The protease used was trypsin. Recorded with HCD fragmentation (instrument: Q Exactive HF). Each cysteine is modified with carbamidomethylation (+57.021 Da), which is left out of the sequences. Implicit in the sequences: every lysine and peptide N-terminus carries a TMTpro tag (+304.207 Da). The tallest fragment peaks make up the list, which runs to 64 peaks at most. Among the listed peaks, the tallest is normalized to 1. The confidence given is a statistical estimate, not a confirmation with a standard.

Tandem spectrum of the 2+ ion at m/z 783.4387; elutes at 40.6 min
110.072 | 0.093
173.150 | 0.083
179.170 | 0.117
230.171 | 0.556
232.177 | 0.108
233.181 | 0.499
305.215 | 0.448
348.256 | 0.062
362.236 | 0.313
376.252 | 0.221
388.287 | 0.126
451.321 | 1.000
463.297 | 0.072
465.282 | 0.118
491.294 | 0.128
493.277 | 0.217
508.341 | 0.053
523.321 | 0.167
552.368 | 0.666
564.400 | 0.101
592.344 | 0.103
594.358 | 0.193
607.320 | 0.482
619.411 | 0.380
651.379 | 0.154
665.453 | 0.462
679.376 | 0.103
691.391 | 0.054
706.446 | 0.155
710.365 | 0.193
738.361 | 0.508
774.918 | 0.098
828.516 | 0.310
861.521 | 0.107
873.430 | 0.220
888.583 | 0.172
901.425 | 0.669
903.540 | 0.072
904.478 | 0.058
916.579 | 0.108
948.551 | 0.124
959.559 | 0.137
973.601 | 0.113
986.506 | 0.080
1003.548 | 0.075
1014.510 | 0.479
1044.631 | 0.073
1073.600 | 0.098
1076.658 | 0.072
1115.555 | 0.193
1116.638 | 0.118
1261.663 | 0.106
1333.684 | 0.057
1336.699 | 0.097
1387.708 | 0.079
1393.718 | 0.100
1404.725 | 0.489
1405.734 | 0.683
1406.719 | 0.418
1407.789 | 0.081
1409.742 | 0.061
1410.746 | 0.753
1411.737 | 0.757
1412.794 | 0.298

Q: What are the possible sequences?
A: GMNMYLTK - 99%

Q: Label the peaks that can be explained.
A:
y1	451.321
b5	901.425
y2	552.368
b4	738.361
b3	607.320
b6	1014.510
y3	665.453
cleaved tag	305.215
b1	362.236
y4	828.516
a5	873.430
b2	493.277
b7	1115.555
a4	710.365
y5	959.559
a2	465.282
y6	1073.600
precursor-NH3²⁺	774.918

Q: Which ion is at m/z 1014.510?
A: m/z 1014.510 is assigned as b6, that is, the first 6 residues (GMNMYL), charge 1+.

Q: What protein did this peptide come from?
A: Puromycin-sensitive aminopeptidase-like protein (NPEPPSL1, A6NEC2), residues 460 to 467; number of other genes with the same peptide: 1.

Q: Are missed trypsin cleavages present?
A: Missed cleavages: none.